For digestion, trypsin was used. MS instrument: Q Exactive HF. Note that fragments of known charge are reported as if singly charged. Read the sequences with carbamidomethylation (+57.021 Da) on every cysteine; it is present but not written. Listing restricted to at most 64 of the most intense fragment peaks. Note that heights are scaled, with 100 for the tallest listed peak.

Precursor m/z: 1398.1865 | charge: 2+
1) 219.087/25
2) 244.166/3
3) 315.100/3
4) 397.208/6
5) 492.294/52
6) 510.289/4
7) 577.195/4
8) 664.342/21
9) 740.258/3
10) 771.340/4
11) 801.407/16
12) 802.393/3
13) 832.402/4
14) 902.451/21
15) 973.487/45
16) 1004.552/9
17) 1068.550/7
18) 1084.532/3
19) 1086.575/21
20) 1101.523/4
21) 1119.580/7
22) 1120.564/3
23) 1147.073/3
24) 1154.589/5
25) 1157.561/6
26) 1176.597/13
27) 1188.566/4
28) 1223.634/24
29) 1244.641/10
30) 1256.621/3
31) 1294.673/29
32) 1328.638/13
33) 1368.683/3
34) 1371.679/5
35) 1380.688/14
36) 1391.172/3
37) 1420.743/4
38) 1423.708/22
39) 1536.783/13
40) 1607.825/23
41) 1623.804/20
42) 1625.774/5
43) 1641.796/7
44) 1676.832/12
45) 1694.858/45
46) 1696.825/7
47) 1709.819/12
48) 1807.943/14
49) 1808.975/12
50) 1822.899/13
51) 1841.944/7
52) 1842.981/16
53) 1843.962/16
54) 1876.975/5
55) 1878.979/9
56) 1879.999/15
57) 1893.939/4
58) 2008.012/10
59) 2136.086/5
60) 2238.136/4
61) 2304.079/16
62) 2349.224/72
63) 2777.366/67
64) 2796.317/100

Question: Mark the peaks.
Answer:
- 492.294: y4
- 664.342: y6
- 801.407: y7
- 902.451: y8
- 973.487: y9
- 1086.575: y10
- 1223.634: y11
- 1294.673: y12
- 1423.708: y13
- 1536.783: y14
- 1607.825: y15
- 1694.858: y16
- 1807.943: y17
- 1878.979: y18
- 2008.012: y19
- 2136.086: y20
- 1068.550: y20^2+
- 1154.589: y22^2+
- 1101.523: b12
- 1188.566: b13
- 1709.819: b18
- 1822.899: b19
- 1893.939: b20
- 2304.079: b24
- 1676.832: y16-H2O
- 771.340: b9-NH3

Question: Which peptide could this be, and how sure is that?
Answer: GSGSAQATQEALSALEAHIATHGDGFLR - 99%

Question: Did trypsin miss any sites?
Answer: No missed cleavages.

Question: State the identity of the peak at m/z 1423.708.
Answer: The peak at m/z 1423.708 belongs to y13, i.e. the last 13 residues (EAHIATHGDGFLR), charge 1+.